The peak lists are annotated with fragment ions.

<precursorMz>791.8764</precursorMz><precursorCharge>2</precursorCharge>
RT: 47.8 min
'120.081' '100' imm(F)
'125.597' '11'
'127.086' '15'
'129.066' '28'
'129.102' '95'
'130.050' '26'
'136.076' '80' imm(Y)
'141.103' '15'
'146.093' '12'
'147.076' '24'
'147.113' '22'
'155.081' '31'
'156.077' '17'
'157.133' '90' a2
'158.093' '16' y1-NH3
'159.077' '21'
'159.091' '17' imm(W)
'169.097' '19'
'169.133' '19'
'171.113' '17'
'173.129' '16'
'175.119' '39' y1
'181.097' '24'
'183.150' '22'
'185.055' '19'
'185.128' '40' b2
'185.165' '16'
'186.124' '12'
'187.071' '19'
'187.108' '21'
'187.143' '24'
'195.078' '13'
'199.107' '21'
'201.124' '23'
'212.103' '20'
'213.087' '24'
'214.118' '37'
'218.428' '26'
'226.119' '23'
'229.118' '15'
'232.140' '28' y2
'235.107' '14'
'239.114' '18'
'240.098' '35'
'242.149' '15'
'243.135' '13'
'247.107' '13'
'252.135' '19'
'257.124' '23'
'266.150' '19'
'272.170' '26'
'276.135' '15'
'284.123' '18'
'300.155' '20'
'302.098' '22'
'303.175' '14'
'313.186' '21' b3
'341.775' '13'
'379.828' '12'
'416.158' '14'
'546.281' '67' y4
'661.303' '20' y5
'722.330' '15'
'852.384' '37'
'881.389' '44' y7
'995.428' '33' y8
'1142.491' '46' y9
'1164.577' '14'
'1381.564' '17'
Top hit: AIQQFNGYDWQGR
Confidence in the match: 99%
PTMs: none | Calculated monoisotopic mass: 1581.7324 Da | Error: +3.7 ppm | Share of listed intensity explained: 36% | Backbone bonds with an ion: 9 of 12 | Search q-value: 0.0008 | Residues the ladder does not order: A1-I2, G7-Y8, W10-Q11

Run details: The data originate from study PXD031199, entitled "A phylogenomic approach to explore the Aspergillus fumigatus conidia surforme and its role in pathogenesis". Recorded for this sample: material: conidial surface peptides (trypsin shaving); medium: potato dextrose agar. Proteins were proteolysed with trypsin. Recorded on Q Exactive HF.